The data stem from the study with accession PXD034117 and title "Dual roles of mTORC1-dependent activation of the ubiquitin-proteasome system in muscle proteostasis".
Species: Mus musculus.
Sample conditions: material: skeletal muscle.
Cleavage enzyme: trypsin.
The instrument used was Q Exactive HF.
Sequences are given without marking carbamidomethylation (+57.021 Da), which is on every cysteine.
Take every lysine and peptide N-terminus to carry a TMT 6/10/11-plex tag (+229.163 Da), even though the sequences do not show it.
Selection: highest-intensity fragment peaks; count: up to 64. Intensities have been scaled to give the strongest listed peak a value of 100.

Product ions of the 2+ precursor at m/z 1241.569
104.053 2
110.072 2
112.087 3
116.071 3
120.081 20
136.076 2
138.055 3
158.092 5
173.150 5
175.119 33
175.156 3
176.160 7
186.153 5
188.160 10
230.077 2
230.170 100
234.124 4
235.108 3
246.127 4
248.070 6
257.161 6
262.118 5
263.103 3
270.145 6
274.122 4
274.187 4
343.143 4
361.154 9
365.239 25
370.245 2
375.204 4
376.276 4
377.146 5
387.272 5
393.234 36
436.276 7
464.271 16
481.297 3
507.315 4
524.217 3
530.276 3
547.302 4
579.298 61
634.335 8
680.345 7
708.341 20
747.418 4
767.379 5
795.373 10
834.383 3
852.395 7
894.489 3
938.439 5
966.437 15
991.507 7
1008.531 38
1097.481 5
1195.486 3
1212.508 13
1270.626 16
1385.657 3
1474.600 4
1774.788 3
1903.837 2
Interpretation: YADESGNMDFDNFISCLVR
Match confidence: 99%
Mods: only the fixed ones
Formula: C104[13C]4H161N26[15N]O36S2
Calculated monoisotopic mass: 2481.1144 Da
Bond coverage: 17 of 18
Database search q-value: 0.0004
Source protein: Calpain small subunit 1 (Capns1, O88456)
Protein positions: 217-235
Observed mass: 2481.123 Da
Assignments: [(104.053, "immonium M"), (112.087, "immonium R-17"), (120.081, "immonium F"), (136.076, "immonium Y"), (158.092, "y1-17"), (175.119, "y1"), (230.077, "int DN"), (230.170, "tag ion"), (234.124, "int NF-28"), (235.108, "int DF-28"), (246.127, "int CL-28"), (248.070, "int SC"), (257.161, "y2-17"), (262.118, "int NF"), (263.103, "int DF"), (274.122, "int CL"), (274.187, "y2"), (343.143, "int ISC-18"), (361.154, "int ISC"), (365.239, "a1"), (370.245, "y3-17"), (375.204, "int NFI"), (377.146, "int FDN"), (387.272, "y3"), (393.234, "b1"), (436.276, "a2"), (464.271, "b2"), (524.217, "int FDNF"), (530.276, "y4-17"), (547.302, "y4"), (579.298, "b3"), (634.335, "y5"), (680.345, "a4"), (708.341, "b4"), (747.418, "y6"), (767.379, "a5"), (795.373, "b5"), (834.383, "b6-18"), (852.395, "b6"), (894.489, "y7"), (938.439, "a7"), (966.437, "b7"), (991.507, "y8-17"), (1008.531, "y8"), (1097.481, "b8"), (1195.486, "b9-17"), (1212.508, "b9"), (1270.626, "y10"), (1385.657, "y11"), (1474.600, "b11"), (1774.788, "y15"), (1903.837, "y16")]